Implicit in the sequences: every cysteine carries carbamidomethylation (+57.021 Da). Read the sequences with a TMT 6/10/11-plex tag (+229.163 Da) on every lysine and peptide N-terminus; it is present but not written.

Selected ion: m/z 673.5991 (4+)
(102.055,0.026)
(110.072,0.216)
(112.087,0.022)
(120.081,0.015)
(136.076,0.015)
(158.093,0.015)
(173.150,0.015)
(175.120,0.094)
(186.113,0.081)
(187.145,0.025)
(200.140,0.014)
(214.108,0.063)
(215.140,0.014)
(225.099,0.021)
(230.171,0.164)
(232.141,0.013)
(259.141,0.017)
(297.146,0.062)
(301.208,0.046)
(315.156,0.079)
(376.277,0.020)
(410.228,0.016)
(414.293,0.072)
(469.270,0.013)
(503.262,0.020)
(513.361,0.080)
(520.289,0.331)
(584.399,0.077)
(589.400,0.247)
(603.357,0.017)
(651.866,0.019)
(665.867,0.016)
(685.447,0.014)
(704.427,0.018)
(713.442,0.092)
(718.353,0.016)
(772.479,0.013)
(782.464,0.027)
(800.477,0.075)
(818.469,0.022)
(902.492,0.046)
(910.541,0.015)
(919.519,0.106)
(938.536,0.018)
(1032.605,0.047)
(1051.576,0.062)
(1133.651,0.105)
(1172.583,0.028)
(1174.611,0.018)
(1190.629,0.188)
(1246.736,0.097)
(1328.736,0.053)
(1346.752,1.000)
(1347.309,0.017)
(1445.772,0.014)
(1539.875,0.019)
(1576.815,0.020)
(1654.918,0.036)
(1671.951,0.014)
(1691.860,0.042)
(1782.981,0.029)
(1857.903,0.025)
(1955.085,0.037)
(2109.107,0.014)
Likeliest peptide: ALVAESHNMKNQQM[Oxidation]DPFTR [90%] / ALVAESHNM[Oxidation]KNQQMDPFTR [10%]
Localization is not certain.
Modifications: oxidation on M14 | Formula: C109[13C]8H189N31[15N]2O35S2 | Calculated monoisotopic mass: 2690.3674 Da | Mass error: -0.1 ppm | Bond coverage: 11 of 18 | Organism: Homo sapiens
Peaks accounted for for the first candidate: [(175.12, "y1"), (520.29, "y4"), (301.21, "b1"), (414.29, "b2"), (513.36, "b3"), (584.40, "b4"), (713.44, "b5"), (800.48, "b6"), (469.27, "b7²⁺"), (1051.58, "b8"), (1539.88, "b10"), (158.09, "y1-NH3"), (259.14, "y2-NH3"), (503.26, "y4-NH3"), (718.35, "y6-CH4SO"), (1445.77, "y10-CH4SO"), (1576.82, "y11-CH4SO"), (782.46, "b6-H2O"), (919.52, "b7-H2O"), (685.45, "a5"), (772.48, "a6"), (102.06, "imm E"), (110.07, "imm H"), (112.09, "imm R-NH3"), (120.08, "imm F"), (230.17, "tag ion")]

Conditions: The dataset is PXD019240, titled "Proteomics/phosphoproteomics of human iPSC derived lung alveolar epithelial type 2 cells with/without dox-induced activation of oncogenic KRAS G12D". The sample was obtained from Homo sapiens. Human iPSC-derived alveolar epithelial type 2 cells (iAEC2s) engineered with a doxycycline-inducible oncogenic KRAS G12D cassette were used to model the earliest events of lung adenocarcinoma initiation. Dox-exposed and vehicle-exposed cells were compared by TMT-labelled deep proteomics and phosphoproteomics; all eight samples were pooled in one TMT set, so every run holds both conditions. The sample: strain: iPSC line with NKX2-1 GFP and SFTPC tdTomato reporters; material: iPSC-derived alveolar epithelial type 2 cells; genotype: doxycycline-inducible KRAS G12D in AAVS1; extract: whole proteome; tmt mix: doxycycline vs vehicle. The enzyme used for digestion was trypsin. Acquisition instrument: Q Exactive HF-X. Peaks come from MaxQuant's processed lists, in which most multiply charged fragments are given as 1+.